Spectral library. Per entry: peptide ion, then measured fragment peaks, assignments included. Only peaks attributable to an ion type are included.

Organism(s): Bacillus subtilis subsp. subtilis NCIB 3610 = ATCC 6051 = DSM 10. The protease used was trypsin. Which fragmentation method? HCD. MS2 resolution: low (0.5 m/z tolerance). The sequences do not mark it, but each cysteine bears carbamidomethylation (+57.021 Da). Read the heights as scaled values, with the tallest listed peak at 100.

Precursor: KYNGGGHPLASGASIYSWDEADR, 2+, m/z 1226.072
* {361.13, 19} "y3"
* {389.07, 5} "b3-NH3"
* {463.15, 6} "b4"
* {472.18, 5} "y4-H2O"
* {490.16, 43} "y4"
* {491.04, 7} "y4 iso1"
* {520.19, 5} "b5"
* {549.25, 4} "a6"
* {559.11, 5} "b6-H2O"
* {577.16, 9} "b6"
* {605.12, 16} "y5"
* {686.24, 28} "a7"
* {714.27, 100} "b7"
* {715.30, 17} "b7 iso1"
* {811.24, 4} "b8"
* {878.28, 16} "y7"
* {924.45, 18} "b9"
* {938.01, 5} "y17^2"
* {995.34, 16} "b10"
* {996.42, 5} "b10 iso1"
* {1041.38, 17} "y8"
* {1042.52, 4} "y8 iso1"
* {1080.38, 15} "y21^2"
* {1082.40, 11} "b11"
* {1139.43, 5} "b12"
Est. probability: 99%

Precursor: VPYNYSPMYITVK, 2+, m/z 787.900
* {246.23, 35} "y2"
* {342.19, 34} "b3-H2O"
* {347.27, 83} "y3"
* {360.14, 41} "b3"
* {460.22, 38} "y4"
* {474.15, 58} "b4"
* {475.20, 16} "b4 iso1"
* {623.21, 20} "y5"
* {706.36, 22} "b6-H2O"
* {851.42, 100} "y7"
* {852.51, 37} "y7 iso1"
* {938.39, 100} "y8"
* {939.50, 30} "y8 iso1"
* {952.39, 23} "b8"
* {1101.51, 45} "y9"
* {1102.57, 30} "y9 iso1"
* {1115.40, 25} "b9"
Est. probability: 99%

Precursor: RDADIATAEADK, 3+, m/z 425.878
* {244.14, 85} "a2"
* {262.20, 12} "y2"
* {272.08, 7} "b2"
* {333.17, 18} "y3"
* {343.11, 10} "b3"
* {408.13, 17} "b8^2"
* {420.09, 13} "precursor-H2O^3"
* {441.13, 10} "b4-NH3"
* {458.12, 100} "b4"
* {459.14, 25} "b4 iso1"
* {462.12, 15} "y4"
* {533.19, 24} "y5"
* {571.20, 46} "b5"
* {572.10, 10} "b5 iso1"
* {634.31, 33} "y6"
* {642.20, 19} "b6"
* {705.18, 7} "y7"
Est. probability: 99%